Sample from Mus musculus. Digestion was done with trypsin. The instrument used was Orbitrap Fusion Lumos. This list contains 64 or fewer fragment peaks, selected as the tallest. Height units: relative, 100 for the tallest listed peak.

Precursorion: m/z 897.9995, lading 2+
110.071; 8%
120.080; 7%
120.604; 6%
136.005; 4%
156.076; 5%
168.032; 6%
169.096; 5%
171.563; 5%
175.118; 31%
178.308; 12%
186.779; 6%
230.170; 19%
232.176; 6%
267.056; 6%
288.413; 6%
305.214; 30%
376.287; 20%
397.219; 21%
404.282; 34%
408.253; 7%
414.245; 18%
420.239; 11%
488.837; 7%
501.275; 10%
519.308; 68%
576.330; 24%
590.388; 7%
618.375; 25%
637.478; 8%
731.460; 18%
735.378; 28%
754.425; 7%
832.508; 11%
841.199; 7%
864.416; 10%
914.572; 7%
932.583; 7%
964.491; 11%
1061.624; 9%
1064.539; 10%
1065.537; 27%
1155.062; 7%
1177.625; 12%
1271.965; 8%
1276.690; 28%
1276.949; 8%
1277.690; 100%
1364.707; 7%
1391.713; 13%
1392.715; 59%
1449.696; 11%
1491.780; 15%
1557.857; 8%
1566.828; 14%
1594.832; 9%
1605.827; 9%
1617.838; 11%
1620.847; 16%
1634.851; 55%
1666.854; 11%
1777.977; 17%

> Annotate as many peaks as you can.
175.118: y1, 414.245: y4, 501.275: y5, 735.378: y7, 864.416: y8, 1064.539: y10, 1177.625: y11, 1276.690: y12, 1391.713: y13, 404.282: b1, 519.308: b2, 618.375: b3, 731.460: b4, 832.508: b5, 397.219: y4-NH3, 376.287: a1, 590.388: a3, 120.080: Imm-F, 305.214: intact tag

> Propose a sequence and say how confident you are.
[TMTpro]-VDVLTVESFSPAAR
Estimated confidence: confident
Alternatives: none close

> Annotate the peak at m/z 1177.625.
m/z 1177.625, ion y11, the last 11 residues (LTVESFSPAAR), charge 1+.

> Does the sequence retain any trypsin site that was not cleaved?
None were missed.

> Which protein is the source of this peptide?
Kelch-like protein 31 (Klhl31, Q8BWA5), residues 530 to 543.